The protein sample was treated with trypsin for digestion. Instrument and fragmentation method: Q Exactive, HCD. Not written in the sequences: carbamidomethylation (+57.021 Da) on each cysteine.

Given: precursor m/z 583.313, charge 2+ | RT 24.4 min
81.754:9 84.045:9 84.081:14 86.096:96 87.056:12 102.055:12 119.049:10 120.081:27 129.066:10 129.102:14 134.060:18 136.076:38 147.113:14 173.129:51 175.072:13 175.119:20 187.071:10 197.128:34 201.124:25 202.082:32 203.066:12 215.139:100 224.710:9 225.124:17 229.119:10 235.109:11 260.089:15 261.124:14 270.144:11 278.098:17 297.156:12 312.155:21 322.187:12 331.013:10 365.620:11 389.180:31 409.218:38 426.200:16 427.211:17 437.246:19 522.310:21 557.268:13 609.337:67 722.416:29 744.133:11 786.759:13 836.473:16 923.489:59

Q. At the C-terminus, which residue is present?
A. R = arginine.

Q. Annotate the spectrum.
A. 84.045 (imm(E-H2O)), 86.096 (imm(L/I)), 87.056 (imm(N)), 102.055 (a1), 120.081 (imm(F)), 173.129 (internal IS-CO), 175.119 (y1), 201.124 (internal IS), 202.082 (internal SN), 215.139 (a2), 225.124 (b2-H2O), 235.109 (internal SF), 312.155 (b3-H2O), 322.187 (y2), 409.218 (y3), 426.200 (b4-H2O), 522.310 (y4), 609.337 (y5), 722.416 (y6), 836.473 (y7), 923.489 (y8)

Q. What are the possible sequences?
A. EISNLSISFR
Estimated probability: 99%

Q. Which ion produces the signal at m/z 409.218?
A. m/z: 409.218 | Ion: y3 | Description: the last 3 residues (SFR), charge 1+